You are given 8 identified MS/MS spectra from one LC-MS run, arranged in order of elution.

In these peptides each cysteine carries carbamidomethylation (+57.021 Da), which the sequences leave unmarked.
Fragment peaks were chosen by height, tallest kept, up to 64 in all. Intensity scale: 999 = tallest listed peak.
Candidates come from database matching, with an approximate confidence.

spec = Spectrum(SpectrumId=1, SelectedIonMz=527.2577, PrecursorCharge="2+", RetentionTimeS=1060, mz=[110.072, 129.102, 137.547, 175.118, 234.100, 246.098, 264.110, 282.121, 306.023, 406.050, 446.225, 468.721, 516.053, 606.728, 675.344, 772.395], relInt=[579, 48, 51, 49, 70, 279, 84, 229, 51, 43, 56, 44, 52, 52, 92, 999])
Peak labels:
175.118	y(1) +R
675.344	y(6)
772.395	y(7) +P
282.121	b(3) +GSH
446.225	y(8)-H2O²⁺
264.110	b(3)-H2O
110.072	Imm-H
Possible sequences:
1. GSHPSSTPQR - 0.90
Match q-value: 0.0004

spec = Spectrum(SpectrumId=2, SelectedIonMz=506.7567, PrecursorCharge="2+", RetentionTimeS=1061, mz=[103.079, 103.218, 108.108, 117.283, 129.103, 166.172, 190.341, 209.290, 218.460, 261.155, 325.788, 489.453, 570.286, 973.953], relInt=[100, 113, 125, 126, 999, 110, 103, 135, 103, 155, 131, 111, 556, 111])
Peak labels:
261.155	y(2) +NK
570.286	y(5) +PPD
129.103	y(1)-H2O
Possible sequences:
1. KNEAPPDNK - 0.90
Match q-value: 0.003

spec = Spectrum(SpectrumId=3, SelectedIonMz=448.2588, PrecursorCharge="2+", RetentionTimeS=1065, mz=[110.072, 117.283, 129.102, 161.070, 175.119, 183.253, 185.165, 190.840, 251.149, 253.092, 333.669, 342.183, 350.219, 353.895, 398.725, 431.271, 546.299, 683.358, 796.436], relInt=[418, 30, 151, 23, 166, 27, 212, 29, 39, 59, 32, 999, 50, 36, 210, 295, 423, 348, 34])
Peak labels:
175.119	y(1) +R
431.271	y(3) +KQ
546.299	y(4) +D
683.358	y(5) +H
342.183	y(5)²⁺
796.436	y(6) +L
398.725	y(6)²⁺
350.219	b(3) +VLH
333.669	y(5)-NH3²⁺
185.165	a(2)
251.149	int LH
253.092	int HD
110.072	Imm-H
Possible sequences:
1. VLHDKQR - 0.99
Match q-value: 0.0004

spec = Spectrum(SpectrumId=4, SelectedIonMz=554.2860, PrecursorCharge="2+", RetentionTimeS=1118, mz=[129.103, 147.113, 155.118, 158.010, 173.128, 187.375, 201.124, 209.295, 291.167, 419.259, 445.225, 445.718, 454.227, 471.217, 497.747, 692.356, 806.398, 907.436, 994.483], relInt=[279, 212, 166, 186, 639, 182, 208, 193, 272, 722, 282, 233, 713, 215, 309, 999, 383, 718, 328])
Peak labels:
147.113	y(1) +K
291.167	y(3) +GS
419.259	y(4) +K
692.356	y(7) +SAD
806.398	y(8) +N
907.436	y(9) +T
454.227	y(9)²⁺
994.483	y(10) +S
497.747	y(10)²⁺
201.124	b(2) +LS
129.103	y(1)-H2O
445.225	y(9)-H2O²⁺
445.718	y(9)-NH3²⁺
173.128	a(2)
Possible sequences:
1. LSTNSADKGSK - 0.99
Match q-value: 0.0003

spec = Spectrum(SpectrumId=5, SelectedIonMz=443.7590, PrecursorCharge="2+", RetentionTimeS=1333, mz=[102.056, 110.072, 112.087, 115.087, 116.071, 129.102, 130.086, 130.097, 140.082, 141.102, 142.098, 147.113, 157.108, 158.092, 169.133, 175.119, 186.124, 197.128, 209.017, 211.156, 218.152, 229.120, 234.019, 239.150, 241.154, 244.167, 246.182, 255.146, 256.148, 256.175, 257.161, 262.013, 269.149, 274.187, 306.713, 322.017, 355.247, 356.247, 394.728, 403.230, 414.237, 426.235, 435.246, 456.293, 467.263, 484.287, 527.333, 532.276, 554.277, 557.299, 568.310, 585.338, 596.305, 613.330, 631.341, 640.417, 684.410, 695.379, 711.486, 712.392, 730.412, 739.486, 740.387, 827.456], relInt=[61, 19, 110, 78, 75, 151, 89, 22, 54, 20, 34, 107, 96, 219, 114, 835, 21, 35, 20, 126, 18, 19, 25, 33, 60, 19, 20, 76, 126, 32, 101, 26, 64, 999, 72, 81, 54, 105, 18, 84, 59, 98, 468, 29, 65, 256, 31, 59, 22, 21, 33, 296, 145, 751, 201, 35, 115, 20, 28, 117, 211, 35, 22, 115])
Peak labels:
175.119	y(1) +R
274.187	y(2) +V
403.230	y(3) +E
532.276	y(4) +E
631.341	y(5) +V
730.412	y(6) +V
256.175	b(2) +RV
355.247	b(3) +V
484.287	b(4) +E
613.330	b(5) +E
157.108	y(1)-H2O
158.092	y(1)-NH3
257.161	y(2)-NH3
239.150	b(2)-NH3
467.263	b(4)-NH3
596.305	b(5)-NH3
695.379	b(6)-NH3
456.293	a(4)
585.338	a(5)
435.246	p-NH3²⁺
229.120	int VE
102.056	Imm-E
112.087	Imm-R-NH3
Possible sequences:
1. RVVEEVR - 0.99
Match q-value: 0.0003

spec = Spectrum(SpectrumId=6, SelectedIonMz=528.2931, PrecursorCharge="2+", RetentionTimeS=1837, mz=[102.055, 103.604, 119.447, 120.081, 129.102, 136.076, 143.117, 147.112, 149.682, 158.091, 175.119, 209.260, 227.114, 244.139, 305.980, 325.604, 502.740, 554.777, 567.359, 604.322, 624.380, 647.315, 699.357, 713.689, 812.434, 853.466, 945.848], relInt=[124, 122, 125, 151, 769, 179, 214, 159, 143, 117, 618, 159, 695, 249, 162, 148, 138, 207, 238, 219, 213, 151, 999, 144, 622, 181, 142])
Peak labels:
175.119	y(1) +R
699.357	y(6)
812.434	y(7) +L
244.139	b(2) +SR
567.359	b(5) +LPL
624.380	b(6) +G
158.091	y(1)-NH3
227.114	b(2)-NH3
Possible sequences:
1. SRLPLGPCR - 0.99
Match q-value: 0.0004

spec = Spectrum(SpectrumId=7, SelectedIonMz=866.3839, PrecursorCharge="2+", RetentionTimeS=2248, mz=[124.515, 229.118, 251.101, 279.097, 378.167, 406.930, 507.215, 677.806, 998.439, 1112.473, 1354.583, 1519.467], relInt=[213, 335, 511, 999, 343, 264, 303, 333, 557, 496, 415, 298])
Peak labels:
998.439	y(8)
1112.473	y(9) +N
1354.583	y(11) +EI
677.806	y(11)²⁺
279.097	b(2) +DY
378.167	b(3) +V
507.215	b(4) +E
251.101	a(2)
229.118	int VE
Possible sequences:
1. DYVEINGEKYCGER - 0.90
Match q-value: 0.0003

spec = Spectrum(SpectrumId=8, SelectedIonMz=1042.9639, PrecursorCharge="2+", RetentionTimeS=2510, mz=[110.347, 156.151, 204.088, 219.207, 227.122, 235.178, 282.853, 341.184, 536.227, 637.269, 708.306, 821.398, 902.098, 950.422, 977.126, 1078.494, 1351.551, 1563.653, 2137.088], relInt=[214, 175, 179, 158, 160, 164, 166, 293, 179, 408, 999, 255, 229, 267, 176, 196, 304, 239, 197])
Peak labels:
536.227	y(4)
637.269	y(5) +T
708.306	y(6) +A
821.398	y(7) +I
950.422	y(8) +E
1078.494	y(9) +Q
341.184	b(4)-H2O
Possible sequences:
1. GTLSVM(+15.99)EDSAQEIATCNSR - 0.90
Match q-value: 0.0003

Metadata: The sample comes from Homo sapiens. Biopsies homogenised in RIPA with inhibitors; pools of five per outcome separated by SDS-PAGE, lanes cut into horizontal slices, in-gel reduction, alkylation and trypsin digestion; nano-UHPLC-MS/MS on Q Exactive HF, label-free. Proteolytic enzyme: trypsin. Measurements were performed with Q Exactive HF as the instrument.